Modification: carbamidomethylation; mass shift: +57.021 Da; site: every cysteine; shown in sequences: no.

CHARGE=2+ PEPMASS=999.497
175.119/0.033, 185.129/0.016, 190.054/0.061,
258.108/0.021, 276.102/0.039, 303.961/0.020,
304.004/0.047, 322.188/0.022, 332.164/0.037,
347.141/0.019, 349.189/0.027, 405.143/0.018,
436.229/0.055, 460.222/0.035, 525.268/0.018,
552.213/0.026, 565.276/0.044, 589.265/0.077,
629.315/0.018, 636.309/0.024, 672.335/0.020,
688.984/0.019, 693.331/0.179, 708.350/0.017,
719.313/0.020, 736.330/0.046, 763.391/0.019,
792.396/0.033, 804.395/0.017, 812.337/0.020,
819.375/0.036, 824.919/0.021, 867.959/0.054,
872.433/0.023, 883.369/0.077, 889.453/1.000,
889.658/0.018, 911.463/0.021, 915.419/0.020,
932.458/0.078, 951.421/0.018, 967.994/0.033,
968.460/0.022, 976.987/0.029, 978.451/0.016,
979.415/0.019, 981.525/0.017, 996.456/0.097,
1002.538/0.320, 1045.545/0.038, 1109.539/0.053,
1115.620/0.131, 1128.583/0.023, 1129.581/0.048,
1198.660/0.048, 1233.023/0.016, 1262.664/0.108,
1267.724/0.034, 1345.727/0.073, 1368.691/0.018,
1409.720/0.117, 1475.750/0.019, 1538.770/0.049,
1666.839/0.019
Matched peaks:
889.453 y8
1002.538 y9
693.331 y6
1115.620 y10
1409.720 y12
1262.664 y11
996.456 b8
932.458 b8-CH4SO
883.369 b7
589.265 b5
1345.727 y12-CH4SO
436.229 y3
1109.539 b9
1538.770 y13
1198.660 y11-CH4SO
736.330 b6
565.276 y4
276.102 int(M[Oxidation]Q)
1045.545 b9-CH4SO
332.164 b3
819.375 b7-CH4SO
460.222 b4
792.396 y7
175.119 y1
552.213 int(M[Oxidation]QEF)
636.309 y5
872.433 y8-NH3
322.188 y2
968.460 a8
824.919 y14-H2O²⁺
258.108 int(QE)
672.335 b6-CH4SO
719.313 b6-NH3
347.141 int(AM[Oxidation]Q)
1666.839 y14
405.143 int(M[Oxidation]QE)
525.268 b5-CH4SO
185.129 b2
978.451 b8-H2O
Best hit: LAM[Oxidation]QEFM[Oxidation]ILPVGAENFR
P(correct): 99%
Intensity explained: 83%
Taxon: Bos taurus
Observed mass: 1996.979 Da

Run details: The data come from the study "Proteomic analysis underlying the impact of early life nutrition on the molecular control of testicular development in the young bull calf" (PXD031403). Organism(s): Bos taurus. Sample details: material: testes parenchyma. Digestion of the proteins employed trypsin. Instrument and fragmentation method: Q Exactive, HCD.